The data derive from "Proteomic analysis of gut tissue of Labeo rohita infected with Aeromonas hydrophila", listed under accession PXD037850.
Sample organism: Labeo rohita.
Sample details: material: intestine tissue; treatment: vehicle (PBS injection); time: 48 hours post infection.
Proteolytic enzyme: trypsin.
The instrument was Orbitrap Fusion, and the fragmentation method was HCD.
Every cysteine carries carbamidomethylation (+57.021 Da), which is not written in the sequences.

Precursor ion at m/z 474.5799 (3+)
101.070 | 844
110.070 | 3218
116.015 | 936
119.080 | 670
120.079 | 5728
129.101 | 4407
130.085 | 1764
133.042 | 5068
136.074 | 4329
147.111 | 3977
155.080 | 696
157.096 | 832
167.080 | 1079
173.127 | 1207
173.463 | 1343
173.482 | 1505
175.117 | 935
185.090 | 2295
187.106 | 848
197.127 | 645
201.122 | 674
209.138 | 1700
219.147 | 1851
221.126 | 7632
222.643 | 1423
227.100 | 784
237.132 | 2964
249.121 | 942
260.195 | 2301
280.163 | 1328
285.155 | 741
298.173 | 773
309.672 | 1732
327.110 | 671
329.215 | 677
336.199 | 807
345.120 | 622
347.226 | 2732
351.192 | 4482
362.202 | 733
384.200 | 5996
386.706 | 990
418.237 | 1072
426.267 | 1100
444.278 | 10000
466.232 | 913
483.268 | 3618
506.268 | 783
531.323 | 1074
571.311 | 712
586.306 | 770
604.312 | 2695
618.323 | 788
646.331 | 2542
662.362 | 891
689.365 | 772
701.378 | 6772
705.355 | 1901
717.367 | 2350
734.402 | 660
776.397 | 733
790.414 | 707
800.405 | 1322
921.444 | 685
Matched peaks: 110.070 = imm(H); 120.079 = imm(F); 129.101 = y1-H2O; 130.085 = y1-NH3; 133.042 = imm(C(cam)); 136.074 = imm(Y); 147.111 = y1; 157.096 = int(PS-CO); 167.080 = int(PS-H2O); 173.127 = int(SI-CO); 185.090 = int(PS); 201.122 = int(SI); 209.138 = int(VH-CO); 219.147 = a2; 222.643 = y4 2+; 237.132 = int(VH); 260.195 = y2; 280.163 = int(PSI-H2O); 298.173 = int(PSI); 327.110 = int(CPS-H2O); 329.215 = y3-H2O; 336.199 = int(VHV); 345.120 = int(CPS); 347.226 = y3; 384.200 = b3; 426.267 = y4-H2O; 444.278 = y4; 483.268 = b4; 604.312 = y5; 646.331 = b5; 705.355 = y6; 717.367 = b6; 776.397 = y7; 800.405 = b7-H2O; 921.444 = y8-H2O
Peptide matches:
  FVHVYATCPSIK - 0.99
Modified residues: only the fixed ones
Calculated monoisotopic mass: 1420.7173 Da
Bond coverage: 9 of 11